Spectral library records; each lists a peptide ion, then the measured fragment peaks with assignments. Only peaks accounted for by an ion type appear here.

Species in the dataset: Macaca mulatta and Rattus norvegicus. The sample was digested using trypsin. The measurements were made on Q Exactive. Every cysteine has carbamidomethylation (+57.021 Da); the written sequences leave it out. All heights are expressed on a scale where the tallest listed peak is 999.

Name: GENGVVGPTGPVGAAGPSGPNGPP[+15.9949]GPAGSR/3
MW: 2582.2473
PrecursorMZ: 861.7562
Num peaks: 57
187.071 100 b2
212.103 110 PN internal
224.102 100 GPS-H2O internal
226.118 63 AGP internal
242.113 85 GPS internal
262.150 65 y2
269.124 69 GPN internal
271.139 212 NGV internal
301.114 73 b3
319.172 231 y3
329.168 66 y7++
358.134 161 b4
377.695 329 y8++
429.208 241 a5
440.175 204 b5-NH3
452.251 71 PTGPV internal
457.203 189 b5
487.262 203 y5
503.240 56 y11-NH3++
509.271 190 PTGPVG internal
528.275 88 a6
531.754 63 y12-NH3++
538.258 99 b6-H2O
539.247 133 b6-NH3
540.263 182 y12++
544.283 172 y6
556.271 145 b6
596.267 53 b7-NH3
623.796 90 y14-NH3++
632.305 321 y14++
652.301 91 y15-NH3++
657.330 563 y7
660.817 253 y15++
696.333 84 y16++
754.383 999 y8
760.363 54 y18++
858.429 63 y20++
868.419 62 b10
886.933 78 y21++
908.421 53 y10-NH3
925.449 185 y10
985.983 92 y23++
1005.478 183 y11-NH3
1014.498 143 y24++
1022.499 774 y11
1046.526 108 b12-H2O
1062.497 92 y12-NH3
1064.534 151 b12
1079.521 415 y12
1166.552 181 y13
1192.591 83 b14
1245.609 81 b15-H2O
1246.593 132 b15-NH3
1303.620 182 b16-NH3
1391.668 297 y16
1462.698 89 y17
1519.716 227 y18
How sure: 0.90